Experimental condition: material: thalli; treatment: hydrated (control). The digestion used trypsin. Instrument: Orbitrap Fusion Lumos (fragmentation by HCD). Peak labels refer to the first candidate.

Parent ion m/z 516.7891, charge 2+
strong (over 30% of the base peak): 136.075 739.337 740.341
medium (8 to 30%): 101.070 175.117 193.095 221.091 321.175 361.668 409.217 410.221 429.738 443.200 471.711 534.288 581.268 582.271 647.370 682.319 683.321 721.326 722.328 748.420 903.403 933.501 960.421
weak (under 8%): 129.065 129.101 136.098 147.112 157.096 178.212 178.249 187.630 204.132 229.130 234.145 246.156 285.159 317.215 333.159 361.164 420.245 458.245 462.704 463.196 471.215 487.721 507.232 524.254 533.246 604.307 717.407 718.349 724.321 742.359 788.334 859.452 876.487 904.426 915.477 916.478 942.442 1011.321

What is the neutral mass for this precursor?
Taking the proton mass 1.00728 off the m/z and then multiplying by 2 gives 1031.564 Da.

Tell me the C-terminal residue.
K = lysine.

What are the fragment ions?
147.11: y(1), 234.15: y(2), 321.18: y(3), 420.25: y(4), 534.29: y(5), 647.37: y(6), 748.42: y(7), 876.49: y(8), 933.50: y(9), 157.10: b(2), 285.16: b(3), 859.45: y(8)-NH3, 429.74: y(8)-H2O(2+), 915.48: y(9)-H2O, 916.48: y(9)-NH3, 458.25: y(9)-H2O(2+), 129.10: a(2), 101.07: Q immonium

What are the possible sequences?
1) VGQTINVSSK 0.99

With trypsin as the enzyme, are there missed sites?
None were missed.

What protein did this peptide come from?
Large ribosomal subunit protein uL3c (rpl3, M9PRT1), residues 104 to 113.